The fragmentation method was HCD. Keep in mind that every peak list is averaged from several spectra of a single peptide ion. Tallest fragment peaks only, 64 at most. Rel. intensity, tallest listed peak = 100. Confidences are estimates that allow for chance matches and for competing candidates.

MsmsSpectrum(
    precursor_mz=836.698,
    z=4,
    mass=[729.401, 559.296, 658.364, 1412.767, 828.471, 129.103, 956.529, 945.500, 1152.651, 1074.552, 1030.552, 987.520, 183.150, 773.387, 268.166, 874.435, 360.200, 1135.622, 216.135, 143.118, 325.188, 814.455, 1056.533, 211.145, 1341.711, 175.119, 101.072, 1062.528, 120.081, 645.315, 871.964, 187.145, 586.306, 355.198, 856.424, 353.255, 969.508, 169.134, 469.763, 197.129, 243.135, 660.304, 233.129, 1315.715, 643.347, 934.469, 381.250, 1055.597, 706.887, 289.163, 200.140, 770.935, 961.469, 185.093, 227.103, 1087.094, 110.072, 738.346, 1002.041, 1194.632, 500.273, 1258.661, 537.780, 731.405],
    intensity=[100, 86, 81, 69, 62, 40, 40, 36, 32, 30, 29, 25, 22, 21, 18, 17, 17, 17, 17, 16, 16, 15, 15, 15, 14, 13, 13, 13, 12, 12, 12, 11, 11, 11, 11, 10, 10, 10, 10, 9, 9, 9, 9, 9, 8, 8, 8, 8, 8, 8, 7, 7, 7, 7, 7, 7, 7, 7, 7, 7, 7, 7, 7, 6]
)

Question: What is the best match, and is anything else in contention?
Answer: LEKEC(+57.02)ITISPLGIFDSKPYPVQVAVAQANR - 99%

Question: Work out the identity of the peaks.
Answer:
175.12 → y1
289.16 → y2
360.20 → y3
559.30 → y5
658.36 → y6
729.40 → y7
828.47 → y8
956.53 → y9
1055.60 → y10
1152.65 → y11
1315.72 → y12
1412.77 → y13
706.89 → y13++
770.94 → y14++
814.46 → y15++
871.96 → y16++
945.50 → y17++
1002.04 → y18++
1030.55 → y19++
1087.09 → y20++
1135.62 → y21++
243.14 → b2
500.27 → b4
660.30 → b5
773.39 → b6
874.44 → b7
987.52 → b8
1074.55 → b9
537.78 → b9++
586.31 → b10++
1341.71 → b12
1194.63 → b21++
1258.66 → b22++
856.42 → b7-H2O
969.51 → b8-H2O
1056.53 → b9-H2O
169.13 → internal PV-CO
183.15 → internal PL-CO
185.09 → internal SP
197.13 → internal PV
211.15 → internal PL
216.14 → internal SK
268.17 → internal PLG
325.19 → internal PVQ
355.20 → internal SPLG
381.25 → internal PLGI
643.35 → internal PLGIFD
101.07 → Q immonium
120.08 → F immonium

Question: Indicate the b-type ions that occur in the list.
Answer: b2, b4, b5, b6, b7, b8, b9, b10, b12, b21 and b22.

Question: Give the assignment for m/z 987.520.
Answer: mz=987.520; ion=b8; description=the first 8 residues (LEKECITI), charge 1+

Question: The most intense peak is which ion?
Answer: m/z 729.401 is y7: the last 7 residues (AVAQANR), charge 1+.

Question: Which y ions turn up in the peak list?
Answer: y1, y2, y3, y5, y6, y7, y8, y9, y10, y11, y12, y13, y14, y15, y16, y17, y18, y19, y20 and y21.